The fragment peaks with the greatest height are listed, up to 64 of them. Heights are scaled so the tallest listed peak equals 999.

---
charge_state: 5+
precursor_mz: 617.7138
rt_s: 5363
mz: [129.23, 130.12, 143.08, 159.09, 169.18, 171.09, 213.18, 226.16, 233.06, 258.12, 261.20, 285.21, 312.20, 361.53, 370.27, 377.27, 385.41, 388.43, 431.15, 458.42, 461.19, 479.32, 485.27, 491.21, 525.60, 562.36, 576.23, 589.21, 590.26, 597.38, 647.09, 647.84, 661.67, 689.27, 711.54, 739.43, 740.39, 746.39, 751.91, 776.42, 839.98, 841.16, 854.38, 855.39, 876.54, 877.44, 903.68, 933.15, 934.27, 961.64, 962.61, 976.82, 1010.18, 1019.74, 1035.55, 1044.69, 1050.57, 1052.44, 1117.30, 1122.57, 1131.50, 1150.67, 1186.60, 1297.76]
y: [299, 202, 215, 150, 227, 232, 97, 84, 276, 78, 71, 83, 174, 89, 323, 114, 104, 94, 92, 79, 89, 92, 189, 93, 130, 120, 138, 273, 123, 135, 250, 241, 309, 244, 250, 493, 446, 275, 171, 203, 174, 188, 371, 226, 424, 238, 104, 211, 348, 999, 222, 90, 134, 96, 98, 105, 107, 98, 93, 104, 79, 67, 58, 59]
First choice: IGLAEEIRHMFHVAWEDPVDPYKGFK (confident)
Formula: C144H210N36O38S
Mass error: -0.0 ppm
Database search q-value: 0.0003
Fragment ions: a2 143.08, imm(W) 159.09, b2 171.09, y6^2 370.27, y4-18 461.19, y4 479.32, b18^3 711.54, y6 739.43, y13^2 776.42, y7 854.38, y7 M+1 855.39, b9 1019.74, y9 1050.57, a10 1122.57, b10 1150.67, b11 1297.76

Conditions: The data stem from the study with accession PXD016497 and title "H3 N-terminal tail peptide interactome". This sample is of Xenopus laevis origin. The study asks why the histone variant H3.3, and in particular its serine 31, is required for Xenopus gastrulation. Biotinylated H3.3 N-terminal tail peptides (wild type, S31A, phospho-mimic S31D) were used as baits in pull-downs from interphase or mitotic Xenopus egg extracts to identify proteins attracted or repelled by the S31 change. Streptavidin beads carrying biotinylated H3.3 tail peptides incubated with interphase or mitotic egg extracts, washed, on-bead trypsin/LysC digestion, C18 StageTip desalting; RSLCnano nanoLC coupled to an Orbitrap Fusion Tribrid; Sequest HF search (Proteome Discoverer). Sample conditions: material: egg extract; extract: biotinylated H3.3 N-terminal tail peptide pull-down, streptavidin beads. Proteins were subjected to digestion with trypsin. Peptides were fragmented with HCD. Expect fragment mass errors of up to 0.5 m/z.